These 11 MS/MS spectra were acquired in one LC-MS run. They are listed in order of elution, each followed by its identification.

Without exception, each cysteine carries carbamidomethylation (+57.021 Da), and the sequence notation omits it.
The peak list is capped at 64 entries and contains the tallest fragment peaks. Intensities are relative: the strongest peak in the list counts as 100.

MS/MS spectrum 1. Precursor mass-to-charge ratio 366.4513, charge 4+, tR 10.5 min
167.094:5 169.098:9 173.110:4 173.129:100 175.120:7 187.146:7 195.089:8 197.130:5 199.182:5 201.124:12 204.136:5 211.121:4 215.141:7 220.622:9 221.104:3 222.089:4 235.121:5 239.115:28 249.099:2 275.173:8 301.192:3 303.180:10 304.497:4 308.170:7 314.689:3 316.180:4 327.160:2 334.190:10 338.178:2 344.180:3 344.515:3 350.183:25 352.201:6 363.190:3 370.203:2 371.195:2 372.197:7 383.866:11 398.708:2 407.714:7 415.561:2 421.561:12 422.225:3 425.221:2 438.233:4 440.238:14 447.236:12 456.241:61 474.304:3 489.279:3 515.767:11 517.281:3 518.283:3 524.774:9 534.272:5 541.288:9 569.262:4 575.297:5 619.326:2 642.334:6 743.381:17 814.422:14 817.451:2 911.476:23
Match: SLITHPATTTHQR 0.99
Modifications: none | Backbone bonds with an ion: 11 of 12 | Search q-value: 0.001 | Order not shown by the fragments: S1-L2
Peak assignments: 169.098 -> int(PA), 173.129 -> a2, 175.120 -> y1, 187.146 -> int(IT-CO), 197.130 -> int(IT-H2O), 201.124 -> b2, 211.121 -> int(TH-CO), 215.141 -> int(IT), 220.622 -> y3^2, 221.104 -> int(TH-H2O), 235.121 -> int(HP), 239.115 -> int(TH), 303.180 -> y2, 304.497 -> y8^3, 316.180 -> b6-H2O^2, 334.190 -> int(ITH-H2O), 350.183 -> y9^3, 352.201 -> int(ITH), 363.190 -> y6-H2O^2, 371.195 -> int(PATT), 372.197 -> y6^2, 383.866 -> y10^3, 398.708 -> y7-H2O^2, 407.714 -> y7^2, 421.561 -> y11^3, 440.238 -> y3, 447.236 -> y8-H2O^2, 456.241 -> y8^2, 515.767 -> y9-H2O^2, 524.774 -> y9^2, 541.288 -> y4, 575.297 -> y10^2, 642.334 -> y5, 743.381 -> y6, 814.422 -> y7, 911.476 -> y8

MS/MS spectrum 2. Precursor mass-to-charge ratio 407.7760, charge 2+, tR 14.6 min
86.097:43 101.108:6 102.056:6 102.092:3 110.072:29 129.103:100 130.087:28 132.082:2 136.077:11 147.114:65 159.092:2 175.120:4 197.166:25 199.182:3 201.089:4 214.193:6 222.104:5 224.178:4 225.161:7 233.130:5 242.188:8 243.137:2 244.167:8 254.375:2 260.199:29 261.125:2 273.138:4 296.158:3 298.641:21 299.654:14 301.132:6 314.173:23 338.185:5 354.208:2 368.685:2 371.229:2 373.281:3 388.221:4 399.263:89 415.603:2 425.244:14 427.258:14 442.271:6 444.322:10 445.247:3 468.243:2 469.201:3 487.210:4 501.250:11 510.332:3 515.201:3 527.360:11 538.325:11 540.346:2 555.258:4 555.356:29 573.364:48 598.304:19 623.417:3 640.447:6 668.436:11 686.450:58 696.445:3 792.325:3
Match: KIEAIIK 0.95; else KIEALLK 0.05
Modifications: none | Backbone bonds with an ion: 6 of 6 | Order not shown by the fragments: none
Peak assignments (best match): 86.097 -> Imm-L/I, 101.108 -> a1, 102.056 -> Imm-E, 129.103 -> y1-H2O, 130.087 -> y1-NH3, 147.114 -> y1, 201.089 -> int(EA), 214.193 -> a2, 224.178 -> b2-H2O, 225.161 -> b2-NH3, 242.188 -> b2, 243.137 -> int(IE), 260.199 -> y2, 314.173 -> int(IEA), 354.208 -> b3-NH3, 371.229 -> b3, 373.281 -> y3, 399.263 -> p-NH3^2, 425.244 -> b4-NH3, 427.258 -> int(IEAI), 442.271 -> b4, 444.322 -> y4, 527.360 -> a5, 538.325 -> b5-NH3, 555.356 -> b5, 573.364 -> y5, 640.447 -> a6, 668.436 -> b6, 686.450 -> y6

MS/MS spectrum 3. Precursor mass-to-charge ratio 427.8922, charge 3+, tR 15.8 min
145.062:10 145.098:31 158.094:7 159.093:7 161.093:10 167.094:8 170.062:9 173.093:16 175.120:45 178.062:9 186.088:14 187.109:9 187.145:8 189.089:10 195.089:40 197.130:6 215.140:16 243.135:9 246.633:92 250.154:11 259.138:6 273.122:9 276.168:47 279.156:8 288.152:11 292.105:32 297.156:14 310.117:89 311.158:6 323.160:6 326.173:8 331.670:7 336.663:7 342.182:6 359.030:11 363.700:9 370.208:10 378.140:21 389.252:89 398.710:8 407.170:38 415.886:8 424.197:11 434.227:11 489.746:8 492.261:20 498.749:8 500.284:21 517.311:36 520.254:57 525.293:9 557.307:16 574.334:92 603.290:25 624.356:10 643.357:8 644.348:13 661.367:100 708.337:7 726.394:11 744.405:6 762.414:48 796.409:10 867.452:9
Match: GHDPITSGQLTR 0.99
Modifications: none | Backbone bonds with an ion: 10 of 11 | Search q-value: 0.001 | Order not shown by the fragments: G1-H2
Peak assignments: 145.062 -> int(SG), 158.094 -> y1-NH3, 161.093 -> int(TS-CO), 167.094 -> a2, 175.120 -> y1, 186.088 -> int(GQ), 187.145 -> int(IT-CO), 189.089 -> int(TS), 195.089 -> b2, 197.130 -> int(IT-H2O), 215.140 -> int(IT), 250.154 -> y4-H2O^2, 273.122 -> int(SGQ), 276.168 -> y2, 279.156 -> y5-NH3^2, 292.105 -> b3-H2O, 310.117 -> b3, 311.158 -> b6^2, 326.173 -> int(DPI), 389.252 -> y3, 407.170 -> b4, 492.261 -> a5, 500.284 -> y4-NH3, 517.311 -> y4, 520.254 -> b5, 557.307 -> y5-NH3, 574.334 -> y5, 603.290 -> b6-H2O, 643.357 -> y6-H2O, 661.367 -> y6, 708.337 -> b7, 744.405 -> y7-H2O, 762.414 -> y7

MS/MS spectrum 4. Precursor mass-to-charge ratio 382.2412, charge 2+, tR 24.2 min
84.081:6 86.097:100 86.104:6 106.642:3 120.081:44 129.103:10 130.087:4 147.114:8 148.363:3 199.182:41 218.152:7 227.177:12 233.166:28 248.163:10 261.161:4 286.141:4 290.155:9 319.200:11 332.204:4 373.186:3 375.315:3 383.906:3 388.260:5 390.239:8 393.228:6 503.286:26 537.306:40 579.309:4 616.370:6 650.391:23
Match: ILFAATK 0.99
Modifications: none | Backbone bonds with an ion: 6 of 6 | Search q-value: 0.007 | Order not shown by the fragments: none
Peak assignments: 84.081 -> Imm-K-NH3, 86.097 -> Imm-L/I, 120.081 -> Imm-F, 129.103 -> y1-H2O, 130.087 -> y1-NH3, 147.114 -> y1, 199.182 -> a2, 227.177 -> b2, 233.166 -> int(LF-CO), 248.163 -> y2, 261.161 -> int(LF), 290.155 -> int(FAA), 319.200 -> y3, 390.239 -> y4, 537.306 -> y5, 650.391 -> y6

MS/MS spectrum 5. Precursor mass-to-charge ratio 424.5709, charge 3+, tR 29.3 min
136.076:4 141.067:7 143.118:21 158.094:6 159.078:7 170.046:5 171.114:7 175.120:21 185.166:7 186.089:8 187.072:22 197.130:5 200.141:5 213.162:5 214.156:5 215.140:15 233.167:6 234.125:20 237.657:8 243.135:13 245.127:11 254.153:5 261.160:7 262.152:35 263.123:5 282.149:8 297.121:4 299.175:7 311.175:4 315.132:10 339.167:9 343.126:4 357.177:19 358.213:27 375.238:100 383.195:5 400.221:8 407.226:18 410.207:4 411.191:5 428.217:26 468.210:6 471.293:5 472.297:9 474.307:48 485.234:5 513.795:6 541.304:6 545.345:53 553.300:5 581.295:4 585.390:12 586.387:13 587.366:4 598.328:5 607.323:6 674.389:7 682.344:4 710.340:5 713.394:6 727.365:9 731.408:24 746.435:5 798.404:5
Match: IENALGEAVISR 0.99
Modifications: none | Backbone bonds with an ion: 10 of 11 | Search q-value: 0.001 | Order not shown by the fragments: I1-E2
Peak assignments: 143.118 -> int(LG-CO), 158.094 -> y1-NH3, 159.078 -> int(GE-CO), 171.114 -> int(LG), 175.120 -> y1, 185.166 -> int(VI-CO), 186.089 -> int(NA), 187.072 -> int(GE), 213.162 -> int(VI), 215.140 -> a2, 237.657 -> y4^2, 243.135 -> b2, 245.127 -> y2-NH3, 262.152 -> y2, 297.121 -> int(ENA-H2O), 299.175 -> int(NAL), 315.132 -> int(ENA), 339.167 -> b3-H2O, 357.177 -> b3, 358.213 -> y3-NH3, 375.238 -> y3, 400.221 -> a4, 410.207 -> b4-H2O, 411.191 -> b4-NH3, 428.217 -> b4, 474.307 -> y4, 541.304 -> b5, 545.345 -> y5, 581.295 -> b6-NH3, 598.328 -> b6, 674.389 -> y6, 710.340 -> b7-NH3, 713.394 -> y7-H2O, 727.365 -> b7, 731.408 -> y7, 798.404 -> b8

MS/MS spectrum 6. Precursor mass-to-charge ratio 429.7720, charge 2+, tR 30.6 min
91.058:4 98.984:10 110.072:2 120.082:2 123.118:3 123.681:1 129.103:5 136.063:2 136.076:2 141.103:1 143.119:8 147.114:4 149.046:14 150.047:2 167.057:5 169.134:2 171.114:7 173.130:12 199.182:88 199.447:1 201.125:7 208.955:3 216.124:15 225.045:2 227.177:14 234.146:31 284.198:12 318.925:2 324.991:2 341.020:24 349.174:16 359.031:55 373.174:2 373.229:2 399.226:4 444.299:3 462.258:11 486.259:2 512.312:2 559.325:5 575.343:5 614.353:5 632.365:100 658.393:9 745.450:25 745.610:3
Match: IIGLLDSK 0.99
Modifications: none | Backbone bonds with an ion: 7 of 7 | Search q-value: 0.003 | Order not shown by the fragments: none
Peak assignments: 129.103 -> y1-H2O, 143.119 -> int(IG-CO), 147.114 -> y1, 171.114 -> int(IG), 199.182 -> a2, 227.177 -> b2, 234.146 -> y2, 284.198 -> b3, 349.174 -> y3, 373.229 -> y7^2, 399.226 -> int(GLLD), 462.258 -> y4, 575.343 -> y5, 614.353 -> y6-H2O, 632.365 -> y6, 745.450 -> y7

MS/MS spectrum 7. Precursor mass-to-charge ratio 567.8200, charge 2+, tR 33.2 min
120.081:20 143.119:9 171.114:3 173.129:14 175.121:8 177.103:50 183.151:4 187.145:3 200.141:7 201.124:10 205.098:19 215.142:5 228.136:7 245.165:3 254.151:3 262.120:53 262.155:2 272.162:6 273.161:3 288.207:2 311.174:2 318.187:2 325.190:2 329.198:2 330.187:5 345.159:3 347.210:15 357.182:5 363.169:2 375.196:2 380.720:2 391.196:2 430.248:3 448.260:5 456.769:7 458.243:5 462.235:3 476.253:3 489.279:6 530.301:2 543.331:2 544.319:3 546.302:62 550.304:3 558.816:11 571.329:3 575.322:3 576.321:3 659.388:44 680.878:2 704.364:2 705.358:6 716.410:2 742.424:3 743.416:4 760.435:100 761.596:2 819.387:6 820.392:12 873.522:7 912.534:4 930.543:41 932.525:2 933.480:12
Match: GFGLTLGNSLR 0.99
Modifications: none | Backbone bonds with an ion: 8 of 10 | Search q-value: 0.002 | Order not shown by the fragments: G1-F2, N8-S9
Peak assignments: 120.081 -> Imm-F, 143.119 -> int(GL-CO), 171.114 -> int(GL), 173.129 -> int(SL-CO), 175.121 -> y1, 177.103 -> a2, 187.145 -> int(LT-CO), 201.124 -> int(SL), 205.098 -> b2, 215.142 -> int(LT), 254.151 -> int(GLT-H2O), 262.120 -> b3, 272.162 -> int(GLT), 288.207 -> y2, 380.720 -> y7^2, 448.260 -> a5, 456.769 -> y9-H2O^2, 458.243 -> b5-H2O, 476.253 -> b5, 489.279 -> y4, 530.301 -> y10-H2O^2, 546.302 -> y5, 558.816 -> p-H2O^2, 571.329 -> b6-H2O, 659.388 -> y6, 742.424 -> y7-H2O, 743.416 -> y7-NH3, 760.435 -> y7, 873.522 -> y8, 912.534 -> y9-H2O, 930.543 -> y9

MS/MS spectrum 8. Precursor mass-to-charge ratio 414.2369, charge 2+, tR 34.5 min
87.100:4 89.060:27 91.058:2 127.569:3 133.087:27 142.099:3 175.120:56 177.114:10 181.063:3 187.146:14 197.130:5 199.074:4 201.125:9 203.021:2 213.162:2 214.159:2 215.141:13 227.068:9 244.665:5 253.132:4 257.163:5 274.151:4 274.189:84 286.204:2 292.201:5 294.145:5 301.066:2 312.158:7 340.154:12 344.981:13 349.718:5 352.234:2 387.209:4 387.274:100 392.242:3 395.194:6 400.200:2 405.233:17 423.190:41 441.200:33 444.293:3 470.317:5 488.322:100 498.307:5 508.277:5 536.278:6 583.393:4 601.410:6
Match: (pyro)-QDLTLVR 0.98
Modifications: cyclisation to pyroglutamate on the N-terminus | Backbone bonds with an ion: 5 of 6 | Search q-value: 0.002 | Order not shown by the fragments: Q1-D2
Peak assignments: 175.120 -> y1, 187.146 -> int(LT-CO), 197.130 -> int(LT-H2O), 199.074 -> a2, 213.162 -> int(LV), 215.141 -> int(LT), 227.068 -> b2, 244.665 -> y4^2, 257.163 -> y2-NH3, 274.189 -> y2, 292.201 -> y5-H2O^2, 312.158 -> a3, 340.154 -> b3, 349.718 -> y6-H2O^2, 387.274 -> y3, 405.233 -> p-H2O^2, 423.190 -> b4-H2O, 441.200 -> b4, 488.322 -> y4, 536.278 -> b5-H2O, 583.393 -> y5-H2O, 601.410 -> y5

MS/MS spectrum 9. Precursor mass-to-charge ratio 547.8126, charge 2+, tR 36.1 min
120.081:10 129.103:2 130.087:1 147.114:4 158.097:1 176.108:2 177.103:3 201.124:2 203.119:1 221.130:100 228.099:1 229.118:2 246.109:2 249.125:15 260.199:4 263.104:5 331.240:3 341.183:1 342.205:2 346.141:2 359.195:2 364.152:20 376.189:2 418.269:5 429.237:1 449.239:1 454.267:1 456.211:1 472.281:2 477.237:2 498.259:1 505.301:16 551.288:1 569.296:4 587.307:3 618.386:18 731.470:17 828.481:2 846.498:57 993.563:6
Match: TFDLLSSALK 0.99
Modifications: none | Backbone bonds with an ion: 8 of 9 | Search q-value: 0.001 | Order not shown by the fragments: S7-A8
Peak assignments: 120.081 -> Imm-F, 129.103 -> y1-H2O, 130.087 -> y1-NH3, 147.114 -> y1, 201.124 -> int(LS), 221.130 -> a2, 228.099 -> int(SSA-H2O), 229.118 -> int(DL), 246.109 -> int(SSA), 249.125 -> b2, 260.199 -> y2, 263.104 -> int(FD), 342.205 -> int(DLL), 346.141 -> b3-H2O, 359.195 -> int(LSSA), 364.152 -> b3, 376.189 -> int(FDL), 418.269 -> y4, 429.237 -> int(DLLS), 449.239 -> a4, 477.237 -> b4, 505.301 -> y5, 618.386 -> y6, 731.470 -> y7, 828.481 -> y8-H2O, 846.498 -> y8, 993.563 -> y9

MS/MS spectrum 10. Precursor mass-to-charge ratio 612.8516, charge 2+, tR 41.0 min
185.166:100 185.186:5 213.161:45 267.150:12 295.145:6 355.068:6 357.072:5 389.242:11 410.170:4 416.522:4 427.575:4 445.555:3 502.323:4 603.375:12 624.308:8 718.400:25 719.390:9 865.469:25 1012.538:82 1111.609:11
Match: IVFFDTLLEK 0.99
Modifications: none | Backbone bonds with an ion: 7 of 9 | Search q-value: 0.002 | Order not shown by the fragments: L8-K10
Peak assignments: 185.166 -> a2, 213.161 -> b2, 267.150 -> int(FF-CO), 295.145 -> int(FF), 389.242 -> y3, 410.170 -> int(FFD), 502.323 -> y4, 603.375 -> y5, 718.400 -> y6, 865.469 -> y7, 1012.538 -> y8, 1111.609 -> y9

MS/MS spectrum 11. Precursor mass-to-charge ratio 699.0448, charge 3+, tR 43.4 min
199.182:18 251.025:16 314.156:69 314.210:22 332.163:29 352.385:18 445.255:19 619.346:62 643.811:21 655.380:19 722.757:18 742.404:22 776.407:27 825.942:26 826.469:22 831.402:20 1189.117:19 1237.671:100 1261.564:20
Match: MSILVNAEPVDALSMLVHR 0.90
Modifications: none | Backbone bonds with an ion: 6 of 18 | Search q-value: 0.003 | Order not shown by the fragments: M1-I3, N6-E8, P9-L13, M15-R19
Peak assignments: 314.156 -> b3-H2O, 314.210 -> int(SIL), 332.163 -> b3, 445.255 -> b4, 619.346 -> y11^2, 655.380 -> y5, 742.404 -> y6, 776.407 -> y14^2, 825.942 -> y15^2, 1237.671 -> y11

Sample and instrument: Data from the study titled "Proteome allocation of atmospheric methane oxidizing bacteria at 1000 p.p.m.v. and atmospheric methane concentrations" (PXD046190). The study covers Methylocystis rosea SV97 and Methylocapsa palsarum. The enzyme used for digestion was trypsin. The fragmentation method was HCD, and the measurements were made on Orbitrap Exploris 480.